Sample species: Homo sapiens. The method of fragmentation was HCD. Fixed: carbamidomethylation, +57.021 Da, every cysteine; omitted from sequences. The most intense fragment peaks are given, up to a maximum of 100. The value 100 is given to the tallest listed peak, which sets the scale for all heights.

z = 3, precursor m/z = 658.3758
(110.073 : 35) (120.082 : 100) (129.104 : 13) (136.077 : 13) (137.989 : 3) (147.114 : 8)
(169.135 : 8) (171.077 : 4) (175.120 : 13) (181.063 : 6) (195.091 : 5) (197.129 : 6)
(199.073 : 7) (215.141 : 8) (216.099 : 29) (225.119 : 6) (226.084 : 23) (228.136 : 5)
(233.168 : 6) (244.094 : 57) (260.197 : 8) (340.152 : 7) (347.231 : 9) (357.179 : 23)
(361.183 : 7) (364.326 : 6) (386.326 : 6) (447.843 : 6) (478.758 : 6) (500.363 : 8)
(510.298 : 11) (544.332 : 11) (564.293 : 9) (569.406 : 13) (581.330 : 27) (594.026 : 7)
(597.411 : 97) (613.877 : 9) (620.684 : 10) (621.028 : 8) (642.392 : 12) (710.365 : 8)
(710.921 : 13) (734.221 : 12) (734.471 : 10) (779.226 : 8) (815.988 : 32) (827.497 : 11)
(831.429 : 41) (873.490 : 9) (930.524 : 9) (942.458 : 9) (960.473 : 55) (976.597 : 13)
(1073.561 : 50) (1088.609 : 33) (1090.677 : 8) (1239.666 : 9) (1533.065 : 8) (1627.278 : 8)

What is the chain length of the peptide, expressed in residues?
17 amino acid residues.

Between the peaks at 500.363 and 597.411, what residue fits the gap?
The step is 97.048; proline (P) has residue mass 97.053 and matches it.

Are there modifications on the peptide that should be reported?
None.

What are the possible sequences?
INDPIHGHIELHPLLVR
Chance of being right: 0.99

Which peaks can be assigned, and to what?
  597.411 y5
  110.073 immonium H
  815.988 y14++
  976.597 y8
  710.921 y12++
  175.120 y1
  642.392 y11++
  620.684 y16+++
  734.471 y6
  930.524 y16++
  613.877 y10++
  873.490 y15++
  1239.666 b11
  500.363 y4
  228.136 b2